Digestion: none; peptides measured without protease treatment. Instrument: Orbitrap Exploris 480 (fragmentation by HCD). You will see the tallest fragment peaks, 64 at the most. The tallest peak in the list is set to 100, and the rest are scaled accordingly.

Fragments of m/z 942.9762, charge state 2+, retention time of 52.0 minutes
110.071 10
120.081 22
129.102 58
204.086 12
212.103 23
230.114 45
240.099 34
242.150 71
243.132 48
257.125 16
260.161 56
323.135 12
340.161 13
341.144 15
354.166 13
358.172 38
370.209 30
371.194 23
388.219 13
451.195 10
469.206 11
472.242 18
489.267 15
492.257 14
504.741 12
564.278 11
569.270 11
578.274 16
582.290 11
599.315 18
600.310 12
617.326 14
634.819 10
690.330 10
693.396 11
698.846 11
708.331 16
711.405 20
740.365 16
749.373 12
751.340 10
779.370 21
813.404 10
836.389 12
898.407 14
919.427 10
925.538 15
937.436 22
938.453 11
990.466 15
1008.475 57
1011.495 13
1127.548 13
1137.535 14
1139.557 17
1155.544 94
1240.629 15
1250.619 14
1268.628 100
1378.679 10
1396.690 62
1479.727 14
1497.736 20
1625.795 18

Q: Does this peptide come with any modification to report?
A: Yes - acetylation on the N-terminus.

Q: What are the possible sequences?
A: (+42.01)-SKPHSEAGTAFIQTQQL (0.95)

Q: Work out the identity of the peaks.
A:
1268.628 b12
1155.544 b11
242.150 y2-H2O
1396.690 b13
1008.475 b10
260.161 y2
243.132 y2-NH3
230.114 internal QT
358.172 internal QTQ
370.209 y3-H2O
212.103 internal QT-H2O
371.194 y3-NH3
120.081 imm. F
937.436 b9
779.370 b7
1497.736 b14
472.242 y4-NH3
599.315 y5-H2O
1625.795 b15
740.365 b14-H2O++
257.125 internal QQ
578.274 b11++
708.331 b6
1240.629 a12
990.466 b10-H2O
489.267 y4
617.326 y5
1250.619 b12-H2O
1479.727 b14-H2O
492.257 b4
1137.535 b11-H2O
340.161 internal QTQ-H2O
1127.548 a11
388.219 y3
749.373 b14++
504.741 b10++
836.389 b8
698.846 b13++
569.270 b11-H2O++
813.404 b15++
634.819 b12++
919.427 b9-H2O
451.195 internal PHSE
1378.679 b13-H2O
110.071 imm. H

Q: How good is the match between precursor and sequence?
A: Error +0.1 ppm vs. calculated m/z 942.9761.